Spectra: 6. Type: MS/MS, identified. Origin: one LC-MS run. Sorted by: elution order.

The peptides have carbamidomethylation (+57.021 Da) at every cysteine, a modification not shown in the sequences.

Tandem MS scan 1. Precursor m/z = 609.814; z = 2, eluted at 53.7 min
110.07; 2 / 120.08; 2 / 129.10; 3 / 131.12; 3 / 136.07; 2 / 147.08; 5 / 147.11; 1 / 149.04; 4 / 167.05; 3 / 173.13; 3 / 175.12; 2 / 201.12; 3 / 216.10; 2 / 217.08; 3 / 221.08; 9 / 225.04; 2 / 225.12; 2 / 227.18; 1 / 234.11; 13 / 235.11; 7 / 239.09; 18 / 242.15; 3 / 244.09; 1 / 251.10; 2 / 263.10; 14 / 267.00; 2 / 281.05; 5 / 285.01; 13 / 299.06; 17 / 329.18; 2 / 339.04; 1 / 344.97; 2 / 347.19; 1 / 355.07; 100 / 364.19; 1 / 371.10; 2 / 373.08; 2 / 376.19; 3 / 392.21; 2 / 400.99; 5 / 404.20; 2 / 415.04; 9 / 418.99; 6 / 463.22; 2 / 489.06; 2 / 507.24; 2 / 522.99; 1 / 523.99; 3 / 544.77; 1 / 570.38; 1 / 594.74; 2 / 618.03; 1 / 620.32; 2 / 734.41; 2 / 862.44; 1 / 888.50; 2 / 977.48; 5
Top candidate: LQDELLDSASK
Reliability: high
Fragment annotation: 129.10 = y1-H2O; 147.11 = y1; 225.12 = b2-NH3; 242.15 = b2; 329.18 = a3; 392.21 = y4; 507.24 = y5; 620.32 = y6; 862.44 = y8; 977.48 = y9

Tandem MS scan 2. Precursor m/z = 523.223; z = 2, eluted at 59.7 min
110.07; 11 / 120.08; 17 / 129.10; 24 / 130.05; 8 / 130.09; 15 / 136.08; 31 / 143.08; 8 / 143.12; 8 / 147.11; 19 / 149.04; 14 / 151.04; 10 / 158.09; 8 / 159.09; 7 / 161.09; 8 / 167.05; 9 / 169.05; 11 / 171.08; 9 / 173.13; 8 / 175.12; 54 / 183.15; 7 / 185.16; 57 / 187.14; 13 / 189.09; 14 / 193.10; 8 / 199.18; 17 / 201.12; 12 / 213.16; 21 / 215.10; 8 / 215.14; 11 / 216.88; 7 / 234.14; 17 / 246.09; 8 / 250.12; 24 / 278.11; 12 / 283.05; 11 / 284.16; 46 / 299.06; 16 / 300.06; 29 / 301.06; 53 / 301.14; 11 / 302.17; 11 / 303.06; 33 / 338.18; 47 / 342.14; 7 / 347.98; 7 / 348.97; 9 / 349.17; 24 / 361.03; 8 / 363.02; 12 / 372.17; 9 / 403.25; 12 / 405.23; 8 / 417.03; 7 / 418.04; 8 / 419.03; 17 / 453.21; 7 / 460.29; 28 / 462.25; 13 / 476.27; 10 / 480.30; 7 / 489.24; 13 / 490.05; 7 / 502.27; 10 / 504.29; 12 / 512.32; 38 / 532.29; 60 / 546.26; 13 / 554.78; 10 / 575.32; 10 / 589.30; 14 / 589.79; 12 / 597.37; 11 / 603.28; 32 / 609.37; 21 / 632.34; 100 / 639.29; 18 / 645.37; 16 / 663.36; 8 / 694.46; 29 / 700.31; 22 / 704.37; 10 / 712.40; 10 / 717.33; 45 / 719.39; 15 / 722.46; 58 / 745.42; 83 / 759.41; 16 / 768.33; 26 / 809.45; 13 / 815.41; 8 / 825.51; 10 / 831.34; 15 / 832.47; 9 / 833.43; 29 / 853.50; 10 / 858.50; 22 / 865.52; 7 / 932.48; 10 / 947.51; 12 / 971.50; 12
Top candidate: NYEWDYR
Reliability: high
Fragment annotation: 136.08 = imm Y; 158.09 = y1-NH3; 159.09 = imm W; 175.12 = y1; 250.12 = a2; 278.11 = b2; 338.18 = y2; 453.21 = y3; 639.29 = y4; 768.33 = y5
Another precursor seems to contribute: RVFEINPDHSIIK, 3+, precursor 523.29. Ions: 147.11 = y1; 403.25 = b3; 532.29 = b4; 597.37 = y5; 645.37 = b5; 712.40 = y6; 759.41 = b6; 809.45 = y7; 971.50 = b8

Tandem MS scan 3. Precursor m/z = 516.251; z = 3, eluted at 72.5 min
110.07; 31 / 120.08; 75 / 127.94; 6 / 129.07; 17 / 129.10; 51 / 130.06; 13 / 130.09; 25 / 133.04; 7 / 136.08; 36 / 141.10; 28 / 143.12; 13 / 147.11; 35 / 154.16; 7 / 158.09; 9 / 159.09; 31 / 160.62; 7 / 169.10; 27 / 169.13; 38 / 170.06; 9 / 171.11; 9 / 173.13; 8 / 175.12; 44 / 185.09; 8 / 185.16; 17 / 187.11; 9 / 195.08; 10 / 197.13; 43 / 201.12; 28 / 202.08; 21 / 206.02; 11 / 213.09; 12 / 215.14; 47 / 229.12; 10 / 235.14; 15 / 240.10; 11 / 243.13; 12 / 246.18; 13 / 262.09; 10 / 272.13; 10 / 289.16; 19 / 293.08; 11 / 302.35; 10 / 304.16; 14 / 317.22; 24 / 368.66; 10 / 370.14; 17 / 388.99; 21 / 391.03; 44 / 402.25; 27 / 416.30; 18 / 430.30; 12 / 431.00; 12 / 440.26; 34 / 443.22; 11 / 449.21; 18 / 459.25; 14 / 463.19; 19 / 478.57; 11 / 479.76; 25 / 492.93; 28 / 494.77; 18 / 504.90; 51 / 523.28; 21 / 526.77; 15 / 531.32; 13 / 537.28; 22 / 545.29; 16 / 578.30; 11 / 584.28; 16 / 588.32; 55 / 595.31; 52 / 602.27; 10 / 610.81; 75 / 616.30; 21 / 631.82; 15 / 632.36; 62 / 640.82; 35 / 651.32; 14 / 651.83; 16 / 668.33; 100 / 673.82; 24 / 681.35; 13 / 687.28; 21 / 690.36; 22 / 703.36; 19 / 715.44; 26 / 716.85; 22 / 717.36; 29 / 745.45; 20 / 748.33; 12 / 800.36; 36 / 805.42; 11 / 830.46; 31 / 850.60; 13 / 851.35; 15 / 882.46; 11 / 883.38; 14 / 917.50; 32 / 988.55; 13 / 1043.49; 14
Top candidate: NPDFDRVDWINR
Reliability: very high
Fragment annotation: 120.08 = imm F; 158.09 = y1-NH3; 159.09 = imm W; 175.12 = y1; 195.08 = b2-NH3; 272.13 = y2-NH3; 289.16 = y2; 402.25 = y3; 479.76 = y7++; 537.28 = y8++; 588.32 = y4; 610.81 = y9++; 668.33 = y10++; 703.36 = y5; 716.85 = y11++

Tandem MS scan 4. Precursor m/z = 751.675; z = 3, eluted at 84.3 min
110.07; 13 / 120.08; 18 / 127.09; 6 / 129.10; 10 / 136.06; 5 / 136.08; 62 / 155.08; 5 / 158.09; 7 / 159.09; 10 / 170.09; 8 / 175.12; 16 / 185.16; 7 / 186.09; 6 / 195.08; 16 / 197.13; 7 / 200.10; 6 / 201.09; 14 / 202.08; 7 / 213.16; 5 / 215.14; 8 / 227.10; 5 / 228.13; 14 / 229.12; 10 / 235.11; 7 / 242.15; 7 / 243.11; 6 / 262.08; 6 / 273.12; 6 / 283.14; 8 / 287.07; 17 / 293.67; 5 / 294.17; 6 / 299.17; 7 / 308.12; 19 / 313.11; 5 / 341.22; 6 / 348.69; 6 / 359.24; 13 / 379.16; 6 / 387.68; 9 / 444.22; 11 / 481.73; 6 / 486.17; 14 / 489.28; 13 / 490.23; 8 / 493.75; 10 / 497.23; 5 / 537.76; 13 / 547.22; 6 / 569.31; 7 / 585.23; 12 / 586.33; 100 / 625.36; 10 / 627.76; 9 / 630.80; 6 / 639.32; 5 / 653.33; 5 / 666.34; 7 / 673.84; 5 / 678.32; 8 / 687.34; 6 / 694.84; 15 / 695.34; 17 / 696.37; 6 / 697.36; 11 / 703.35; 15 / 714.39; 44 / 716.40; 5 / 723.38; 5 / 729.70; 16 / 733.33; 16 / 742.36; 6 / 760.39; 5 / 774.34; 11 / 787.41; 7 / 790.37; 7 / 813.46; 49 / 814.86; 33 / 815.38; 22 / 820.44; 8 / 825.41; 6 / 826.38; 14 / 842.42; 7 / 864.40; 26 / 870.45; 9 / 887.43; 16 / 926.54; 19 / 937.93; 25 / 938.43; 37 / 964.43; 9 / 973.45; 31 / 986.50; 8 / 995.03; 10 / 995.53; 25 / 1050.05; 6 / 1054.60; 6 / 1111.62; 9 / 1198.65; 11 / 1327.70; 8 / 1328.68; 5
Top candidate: SGYAFVYFEDERDAEDAIR
Reliability: high
Fragment annotation: 120.08 = imm F; 136.08 = imm Y; 158.09 = y1-NH3; 175.12 = y1; 308.12 = b3; 359.24 = y3; 379.16 = b4; 537.76 = y9++; 733.33 = y12++; 814.86 = y13++; 864.40 = y14++; 937.93 = y15++; 938.43 = y15++ M+1; 973.45 = y16++

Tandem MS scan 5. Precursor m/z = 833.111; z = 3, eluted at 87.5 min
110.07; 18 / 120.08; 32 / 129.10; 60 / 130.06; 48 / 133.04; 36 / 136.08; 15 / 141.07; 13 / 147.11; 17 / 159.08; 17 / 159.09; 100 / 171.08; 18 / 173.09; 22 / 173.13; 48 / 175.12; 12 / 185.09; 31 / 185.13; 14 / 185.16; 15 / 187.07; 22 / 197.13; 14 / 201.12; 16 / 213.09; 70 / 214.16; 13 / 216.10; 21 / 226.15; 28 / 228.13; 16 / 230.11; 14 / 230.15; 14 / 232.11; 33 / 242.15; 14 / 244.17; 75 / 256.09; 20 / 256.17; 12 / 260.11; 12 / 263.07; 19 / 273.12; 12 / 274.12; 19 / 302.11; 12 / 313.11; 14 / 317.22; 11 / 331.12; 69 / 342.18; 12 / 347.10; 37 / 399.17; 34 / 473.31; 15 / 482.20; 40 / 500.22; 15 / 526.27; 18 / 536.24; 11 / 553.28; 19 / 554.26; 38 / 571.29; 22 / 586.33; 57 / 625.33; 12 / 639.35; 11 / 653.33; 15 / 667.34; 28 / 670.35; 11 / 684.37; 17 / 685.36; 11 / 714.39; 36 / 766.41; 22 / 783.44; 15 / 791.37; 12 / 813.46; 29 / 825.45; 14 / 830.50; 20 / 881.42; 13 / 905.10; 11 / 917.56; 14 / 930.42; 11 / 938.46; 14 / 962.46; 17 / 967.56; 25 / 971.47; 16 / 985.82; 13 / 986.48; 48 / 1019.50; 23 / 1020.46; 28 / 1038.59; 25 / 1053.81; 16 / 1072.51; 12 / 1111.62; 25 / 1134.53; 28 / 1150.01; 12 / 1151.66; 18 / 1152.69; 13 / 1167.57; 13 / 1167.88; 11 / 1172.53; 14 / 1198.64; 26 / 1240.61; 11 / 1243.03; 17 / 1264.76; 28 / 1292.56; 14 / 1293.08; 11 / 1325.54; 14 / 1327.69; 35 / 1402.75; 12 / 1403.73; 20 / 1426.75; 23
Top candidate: TNDLAGDGSTTSIILAHGLITEGIK
Reliability: high
Fragment annotation: 110.07 = imm H; 129.10 = y1-H2O; 147.11 = y1; 216.10 = b2; 313.11 = b3-H2O; 317.22 = y3; 331.12 = b3; 554.26 = b6-H2O; 813.46 = y8-NH3; 830.50 = y8; 967.56 = y9; 1038.59 = y10; 1151.66 = y11; 1198.64 = y24++; 1264.76 = y12

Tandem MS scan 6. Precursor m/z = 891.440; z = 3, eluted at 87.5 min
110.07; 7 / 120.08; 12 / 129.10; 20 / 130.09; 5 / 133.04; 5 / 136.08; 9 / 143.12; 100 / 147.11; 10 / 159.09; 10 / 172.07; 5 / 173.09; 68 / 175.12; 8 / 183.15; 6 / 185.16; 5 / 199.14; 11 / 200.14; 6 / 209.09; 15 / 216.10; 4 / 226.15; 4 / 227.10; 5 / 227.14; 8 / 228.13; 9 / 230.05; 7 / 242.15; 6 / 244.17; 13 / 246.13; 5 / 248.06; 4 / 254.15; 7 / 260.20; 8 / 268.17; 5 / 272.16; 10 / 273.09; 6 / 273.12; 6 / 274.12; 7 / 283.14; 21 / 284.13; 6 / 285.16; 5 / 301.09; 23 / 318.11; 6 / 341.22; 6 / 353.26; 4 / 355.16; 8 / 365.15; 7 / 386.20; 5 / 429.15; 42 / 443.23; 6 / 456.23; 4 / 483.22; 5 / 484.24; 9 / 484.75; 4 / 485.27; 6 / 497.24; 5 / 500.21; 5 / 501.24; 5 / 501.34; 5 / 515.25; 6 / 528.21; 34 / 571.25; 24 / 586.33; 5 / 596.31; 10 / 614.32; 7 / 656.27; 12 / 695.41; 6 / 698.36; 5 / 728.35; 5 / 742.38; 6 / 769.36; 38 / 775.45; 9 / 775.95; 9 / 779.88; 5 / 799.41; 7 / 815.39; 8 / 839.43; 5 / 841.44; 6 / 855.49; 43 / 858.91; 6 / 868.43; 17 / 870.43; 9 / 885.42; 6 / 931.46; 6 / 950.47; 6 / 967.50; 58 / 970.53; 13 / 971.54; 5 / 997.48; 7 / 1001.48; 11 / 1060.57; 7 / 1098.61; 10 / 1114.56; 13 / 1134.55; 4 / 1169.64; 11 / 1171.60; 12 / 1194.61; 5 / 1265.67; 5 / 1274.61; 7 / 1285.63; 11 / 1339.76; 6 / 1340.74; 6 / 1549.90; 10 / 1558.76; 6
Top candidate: KGADSLENWLCINGFPATTIHGDR
Reliability: high
Fragment annotation: 110.07 = imm H; 120.08 = b3-H2O++; 133.04 = imm C(cam); 159.09 = imm W; 175.12 = y1; 273.12 = y2-NH3; 355.16 = b4-NH3; 501.24 = b9++; 698.36 = y6; 779.88 = b14++; 799.41 = y7; 815.39 = b8; 870.43 = y8; 885.42 = parent-H2O+++; 950.47 = y9-NH3; 967.50 = y9; 1001.48 = b9; 1114.56 = b10; 1171.60 = y11; 1274.61 = b11; 1285.63 = y12; 1558.76 = b14

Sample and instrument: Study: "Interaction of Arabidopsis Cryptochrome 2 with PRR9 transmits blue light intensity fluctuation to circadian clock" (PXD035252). The sample is from Arabidopsis thaliana. Recorded for this sample: genotype: PRR9:PRR9-GFP transgenic; material: seedlings; treatment: blue light 40 µmol m-2 s-1; time: 5 h blue light from ZT0 (ZT5); medium: MS medium with 3% sucrose; extract: GFP-Trap immunoprecipitation of PRR9-GFP, on-bead trypsin digest. enzyme=trypsin. Instrument: Orbitrap Fusion Lumos, HCD.